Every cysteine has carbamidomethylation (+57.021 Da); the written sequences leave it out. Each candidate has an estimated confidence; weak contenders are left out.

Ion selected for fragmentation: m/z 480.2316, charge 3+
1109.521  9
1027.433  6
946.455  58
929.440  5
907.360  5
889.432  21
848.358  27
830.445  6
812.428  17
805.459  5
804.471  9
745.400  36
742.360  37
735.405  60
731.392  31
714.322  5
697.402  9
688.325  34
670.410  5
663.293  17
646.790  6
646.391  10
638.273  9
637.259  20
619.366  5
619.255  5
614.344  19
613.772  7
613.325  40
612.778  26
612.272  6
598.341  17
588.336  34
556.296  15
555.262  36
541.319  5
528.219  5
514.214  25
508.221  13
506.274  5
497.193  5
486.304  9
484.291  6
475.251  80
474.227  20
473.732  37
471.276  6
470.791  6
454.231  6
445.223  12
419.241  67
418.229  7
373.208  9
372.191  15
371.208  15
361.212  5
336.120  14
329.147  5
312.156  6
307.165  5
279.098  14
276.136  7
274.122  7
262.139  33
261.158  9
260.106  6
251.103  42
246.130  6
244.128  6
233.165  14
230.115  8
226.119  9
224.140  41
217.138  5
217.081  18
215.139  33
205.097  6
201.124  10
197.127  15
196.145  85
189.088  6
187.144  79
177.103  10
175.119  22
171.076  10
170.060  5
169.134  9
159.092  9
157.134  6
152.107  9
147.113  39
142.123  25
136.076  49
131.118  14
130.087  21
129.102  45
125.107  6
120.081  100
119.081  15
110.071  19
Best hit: LTDYGFEGHPFR
Match confidence: secure, 99%
Monoisotopic mass: 1437.6677 Da; Precursor error: +3.6 ppm; Share of listed intensity explained: 39%; Cleavages seen: 10 of 11; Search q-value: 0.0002; From protein: NADH dehydrogenase [ubiquinone] iron-sulfur protein 3, mitochondrial (Ndufs3, Q9DCT2); Cleavage: one end was not made by the enzyme
Peak assignments:
H immonium 110.071
F immonium 120.081
Y immonium 136.076
y1+ 175.119
a2+ 187.144
b2-H2O+ 197.127
b2+ 215.139
y5++ 307.165
b3-H2O+ 312.156
internal DYG 336.120
y3+ 419.241
y7++ 445.223
y8++ 473.732
parent-H2O+++ 474.227
y9++ 555.262
y4+ 556.296
y10++ 612.778
y5+ 613.325
y11++ 663.293
y6+ 742.360
y7+ 889.432
y8-NH3+ 929.440
y8+ 946.455
y9+ 1109.521

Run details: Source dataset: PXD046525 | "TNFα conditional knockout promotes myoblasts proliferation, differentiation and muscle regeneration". Material from Mus musculus was analysed. Protein digestion was performed with trypsin. How were the spectra acquired? On Orbitrap Exploris 480, using HCD.